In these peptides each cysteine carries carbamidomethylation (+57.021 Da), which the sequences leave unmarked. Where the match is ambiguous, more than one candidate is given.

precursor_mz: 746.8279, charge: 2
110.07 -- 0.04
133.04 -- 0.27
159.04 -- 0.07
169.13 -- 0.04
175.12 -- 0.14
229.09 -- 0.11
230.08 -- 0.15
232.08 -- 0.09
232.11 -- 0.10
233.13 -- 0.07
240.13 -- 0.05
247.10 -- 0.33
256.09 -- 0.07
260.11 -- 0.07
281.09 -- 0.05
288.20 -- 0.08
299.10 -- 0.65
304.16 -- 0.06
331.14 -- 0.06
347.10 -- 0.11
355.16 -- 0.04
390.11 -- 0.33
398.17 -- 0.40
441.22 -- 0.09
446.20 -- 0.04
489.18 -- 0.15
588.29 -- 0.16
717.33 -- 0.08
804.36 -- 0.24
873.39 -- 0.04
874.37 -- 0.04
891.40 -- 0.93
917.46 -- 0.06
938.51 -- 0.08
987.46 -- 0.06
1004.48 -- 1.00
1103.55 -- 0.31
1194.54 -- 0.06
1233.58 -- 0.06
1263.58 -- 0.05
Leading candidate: (+43.01)-DACVISSEFHER, 90%
Modifications: carbamylation on the N-terminus
Theoretical neutral mass: 1491.6412 Da
Bond coverage: 11 of 11
Source protein: Transmembrane 9 superfamily member 2 (Tm9sf2, P58021)
Location: 191-202
Observed mass: 1491.641 Da
Stretches of unproven order: none
Labelled peaks:
imm. H 110.07
imm. C(cam) 133.04
b1 159.04
y1 175.12
b2 230.08
int AC 232.08
int CV-28 232.11
int CV 260.11
y2 304.16
int ACV 331.14
b3 390.11
y3 441.22
y7^2 446.20
b4 489.18
y4 588.29
y5 717.33
y6 804.36
y7-18 873.39
y7-17 874.37
y7 891.40
y8-17 987.46
y8 1004.48
y9 1103.55
y10 1263.58

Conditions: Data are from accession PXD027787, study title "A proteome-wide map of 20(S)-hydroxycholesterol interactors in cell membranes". Sample species: Mus musculus. Sample conditions: strain: NIH3T3; material: cell lysate; extract: biotinylated 20(S)-hydroxycholesterol probe pulldown. Proteins were digested with trypsin. Fragmentation | HCD.